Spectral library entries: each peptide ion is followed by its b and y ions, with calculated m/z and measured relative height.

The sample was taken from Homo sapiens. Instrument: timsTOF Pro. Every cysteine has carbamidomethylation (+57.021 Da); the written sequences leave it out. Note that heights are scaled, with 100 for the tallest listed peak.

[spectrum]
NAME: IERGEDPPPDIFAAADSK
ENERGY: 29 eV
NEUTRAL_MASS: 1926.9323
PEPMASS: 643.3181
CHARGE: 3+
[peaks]
	350.667,54 b6++
	399.193,81 b7++
	447.719,77 b8++
	491.246,100 y5
	562.283,90 y6
	566.288,64 y11++
	585.299,50 b5
	614.814,36 y12++
	700.326,58 b6
	709.352,7 y7
	797.379,30 b7
	822.436,36 y8
	937.463,16 y9
	1034.515,22 y10

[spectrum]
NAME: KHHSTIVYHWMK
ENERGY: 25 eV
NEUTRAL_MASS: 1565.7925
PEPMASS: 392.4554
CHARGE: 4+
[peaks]
	301.149,75 y4++
	403.220,92 b3
	464.233,24 y3
	552.291,100 b9++
	601.292,68 y4
	704.384,35 b6
	764.355,9 y5
	803.452,43 b7
	863.423,94 y6
	1077.555,58 y8

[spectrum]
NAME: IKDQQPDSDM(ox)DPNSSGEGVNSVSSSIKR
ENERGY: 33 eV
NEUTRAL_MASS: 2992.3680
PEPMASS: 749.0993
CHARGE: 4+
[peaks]
	242.186,56 b2
	485.272,41 b4
	489.272,38 y9++
	503.330,30 y4
	538.807,72 y10++
	590.362,52 y5
	613.330,81 b5
	645.269,5 b11++
	660.349,36 y13++
	677.394,46 y6
	703.865,35 y14++
	747.381,35 y15++
	776.462,15 y7
	794.333,39 b14++
	804.403,46 y16++
	825.410,5 b7
	852.929,100 y17++
	863.495,27 y8
	910.443,10 y18++
	977.537,48 y9
	1027.469,22 b9
	1065.948,32 b20++
	1158.998,34 b22++
	1289.546,24 b25++

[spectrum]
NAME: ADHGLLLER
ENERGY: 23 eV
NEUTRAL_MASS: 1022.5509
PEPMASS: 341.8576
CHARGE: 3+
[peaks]
	304.162,49 y2
	304.164,42 b6++
	324.130,77 b3
	381.152,27 b4
	417.246,59 y3
	419.251,68 y7++
	494.236,44 b5
	530.330,46 y4
	607.320,41 b6
	643.414,60 y5
	700.435,100 y6

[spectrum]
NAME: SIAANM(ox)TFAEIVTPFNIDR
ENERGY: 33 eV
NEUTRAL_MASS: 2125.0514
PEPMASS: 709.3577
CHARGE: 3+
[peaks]
	272.160,28 b3
	343.198,25 b4
	381.201,53 y6++
	403.230,39 y3
	431.725,64 y7++
	457.241,46 b5
	517.273,35 y4
	604.276,43 b6
	664.341,38 y5
	705.324,23 b7
	761.394,100 y6
	852.392,32 b8
	862.442,65 y7
	961.510,41 y8
	1052.472,32 b10
	1074.594,18 y9
	1165.556,33 b11

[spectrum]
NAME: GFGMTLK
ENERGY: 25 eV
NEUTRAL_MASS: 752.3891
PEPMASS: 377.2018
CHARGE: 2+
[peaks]
	260.197,58 y2
	262.119,68 b3
	361.245,50 y3
	492.285,41 y4
	549.307,100 y5
	696.375,24 y6

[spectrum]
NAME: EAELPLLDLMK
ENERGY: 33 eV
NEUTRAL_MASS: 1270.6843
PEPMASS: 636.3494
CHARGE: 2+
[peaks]
	278.153,8 y2
	330.130,36 b3
	391.237,11 y3
	443.214,10 b4
	506.264,18 y4
	619.348,26 y5
	653.350,4 b6
	732.432,25 y6
	829.485,100 y7
	942.569,11 y8
	1071.612,6 y9

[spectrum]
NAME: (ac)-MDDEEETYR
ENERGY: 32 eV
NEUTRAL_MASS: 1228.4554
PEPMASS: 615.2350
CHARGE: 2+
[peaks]
	289.085,18 b2
	338.182,26 y2
	404.112,16 b3
	439.230,11 y3
	533.155,26 b4
	568.273,82 y4
	662.197,19 b5
	697.315,100 y5
	791.240,25 b6
	826.358,71 y6
	941.385,60 y7
	1056.412,59 y8

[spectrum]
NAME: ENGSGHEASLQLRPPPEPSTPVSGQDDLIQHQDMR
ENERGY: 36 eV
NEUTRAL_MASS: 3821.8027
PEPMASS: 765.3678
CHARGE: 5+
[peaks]
	306.159,100 y2
	421.186,88 y3
	464.227,78 y7++
	549.245,29 y4
	582.227,58 b6
	686.304,71 y5
	690.337,44 b13++
	699.825,50 y11++
	711.269,62 b7
	771.852,43 y13++
	814.362,85 y6
	821.386,80 y14++
	869.912,57 y15++
	900.437,88 b17++
	920.436,53 y16++
	927.447,32 y7
	992.480,52 b19++
	1040.531,50 y8

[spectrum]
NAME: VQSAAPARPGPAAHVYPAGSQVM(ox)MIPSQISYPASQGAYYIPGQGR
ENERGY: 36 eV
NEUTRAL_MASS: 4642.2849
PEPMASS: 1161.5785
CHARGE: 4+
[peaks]
	514.273,100 y5
	627.357,56 y6
	732.865,36 y14++
	790.421,25 y7
	857.913,51 y16++
	899.971,28 b19++
	953.484,37 y8
	1024.521,31 y9
	1081.542,31 y10
	1252.630,33 b25++
	1408.702,56 b28++

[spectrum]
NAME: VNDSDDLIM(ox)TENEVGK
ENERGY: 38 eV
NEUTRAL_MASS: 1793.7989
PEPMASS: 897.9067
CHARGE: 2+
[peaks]
	303.203,100 y3
	416.178,74 b4
	432.245,86 y4
	531.205,64 b5
	546.288,32 y5
	646.231,61 b6
	776.378,47 y7
	872.400,42 b8
	923.414,30 y8
	1019.435,67 b9
	1036.498,93 y9
	1149.582,29 y10

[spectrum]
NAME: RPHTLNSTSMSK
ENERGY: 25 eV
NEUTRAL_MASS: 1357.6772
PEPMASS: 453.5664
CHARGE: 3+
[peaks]
	254.161,39 b2
	360.201,64 b6++
	391.220,48 b3
	403.717,38 b7++
	452.217,100 y4
	454.241,42 b8++
	492.268,68 b4
	497.757,52 b9++
	553.265,68 y5
	553.269,32 y10++
	605.352,40 b5
	640.297,41 y6
	719.395,23 b6
	754.340,56 y7
	867.424,47 y8
	968.472,25 y9

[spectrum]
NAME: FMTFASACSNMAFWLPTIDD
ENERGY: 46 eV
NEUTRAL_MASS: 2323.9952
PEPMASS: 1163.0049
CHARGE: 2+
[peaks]
	380.164,55 b3
	560.256,100 y5
	598.269,28 b5
	673.340,55 y6
	1117.444,33 b10